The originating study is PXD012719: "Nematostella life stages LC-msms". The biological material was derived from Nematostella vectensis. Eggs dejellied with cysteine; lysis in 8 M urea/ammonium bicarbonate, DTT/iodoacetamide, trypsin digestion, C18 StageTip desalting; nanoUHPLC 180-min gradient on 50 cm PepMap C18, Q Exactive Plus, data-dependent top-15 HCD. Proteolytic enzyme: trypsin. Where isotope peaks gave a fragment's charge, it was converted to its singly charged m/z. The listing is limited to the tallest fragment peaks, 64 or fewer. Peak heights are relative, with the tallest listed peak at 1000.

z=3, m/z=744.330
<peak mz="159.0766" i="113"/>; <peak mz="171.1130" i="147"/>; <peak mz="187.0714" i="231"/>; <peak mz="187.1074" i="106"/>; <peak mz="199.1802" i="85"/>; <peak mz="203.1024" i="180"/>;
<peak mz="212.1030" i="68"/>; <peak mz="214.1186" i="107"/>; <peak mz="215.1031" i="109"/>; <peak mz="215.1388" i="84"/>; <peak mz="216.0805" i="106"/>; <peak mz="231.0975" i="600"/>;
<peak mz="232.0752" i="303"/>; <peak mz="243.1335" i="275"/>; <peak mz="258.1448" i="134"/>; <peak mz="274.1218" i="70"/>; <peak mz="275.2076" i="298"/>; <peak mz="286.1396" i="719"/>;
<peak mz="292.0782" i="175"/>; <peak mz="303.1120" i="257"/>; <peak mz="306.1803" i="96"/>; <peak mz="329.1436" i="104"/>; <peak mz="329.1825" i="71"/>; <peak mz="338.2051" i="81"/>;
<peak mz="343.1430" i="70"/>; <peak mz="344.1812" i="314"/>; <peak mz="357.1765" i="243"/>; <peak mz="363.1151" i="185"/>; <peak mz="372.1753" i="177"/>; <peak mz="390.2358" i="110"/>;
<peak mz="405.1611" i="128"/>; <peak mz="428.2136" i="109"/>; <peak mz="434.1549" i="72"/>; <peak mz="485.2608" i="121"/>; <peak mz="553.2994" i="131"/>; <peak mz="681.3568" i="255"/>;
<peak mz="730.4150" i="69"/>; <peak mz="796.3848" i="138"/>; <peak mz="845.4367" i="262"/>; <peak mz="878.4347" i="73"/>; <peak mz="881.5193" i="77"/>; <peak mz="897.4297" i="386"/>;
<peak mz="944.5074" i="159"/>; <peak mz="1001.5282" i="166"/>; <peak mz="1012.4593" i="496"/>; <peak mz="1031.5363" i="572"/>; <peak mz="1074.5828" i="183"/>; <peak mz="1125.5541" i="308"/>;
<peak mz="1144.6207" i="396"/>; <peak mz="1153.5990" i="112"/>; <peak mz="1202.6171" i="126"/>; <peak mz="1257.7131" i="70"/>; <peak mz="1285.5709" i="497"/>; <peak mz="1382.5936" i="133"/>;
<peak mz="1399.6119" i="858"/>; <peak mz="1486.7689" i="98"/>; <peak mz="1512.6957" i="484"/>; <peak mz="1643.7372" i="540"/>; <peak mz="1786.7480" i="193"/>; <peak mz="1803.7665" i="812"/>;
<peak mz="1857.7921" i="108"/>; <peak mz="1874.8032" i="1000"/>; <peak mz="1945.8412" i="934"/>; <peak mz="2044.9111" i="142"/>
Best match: ADVAAC[Carbamidomethyl]MLNC[Carbamidomethyl]LDTDQYDKK
Est. probability: 99%
PTMs: carbamidomethylation on C6 and carbamidomethylation on C10
Molecular formula: C91H147N25O34S3
Monoisotopic mass: 2229.9704 Da
Explained intensity: 68%
Bonds covered: 15 of 18
Taxon: Nematostella vectensis
Measured neutral mass: 2229.968 Da
Stretches of unproven order: A1-D2, C10-L11
Marked peaks: 159.0766: a2+; 171.1130: internal VA; 187.0714: b2+; 187.1074: y3-NH3++; 215.1031: internal DV; 232.0752: internal AC[Carbamidomethyl]; 258.1448: a3+; 274.1218: internal C[Carbamidomethyl]L; 275.2076: y2+; 286.1396: b3+; 292.0782: internal C[Carbamidomethyl]M; 303.1120: internal AAC[Carbamidomethyl]; 329.1825: a4+; 357.1765: b4+; 363.1151: internal AC[Carbamidomethyl]M; 390.2358: y3+; 405.1611: internal C[Carbamidomethyl]ML; 428.2136: b5+; 434.1549: internal AAC[Carbamidomethyl]M; 553.2994: y4+; 681.3568: y5+; 796.3848: y6+; 897.4297: y7+; 1012.4593: y8+; 1285.5709: y10+; 1382.5936: y11-NH3+; 1399.6119: y11+; 1512.6957: y12+; 1643.7372: y13+; 1786.7480: y14-NH3+; 1803.7665: y14+; 1857.7921: y15-NH3+; 1874.8032: y15+; 1945.8412: y16+; 2044.9111: y17+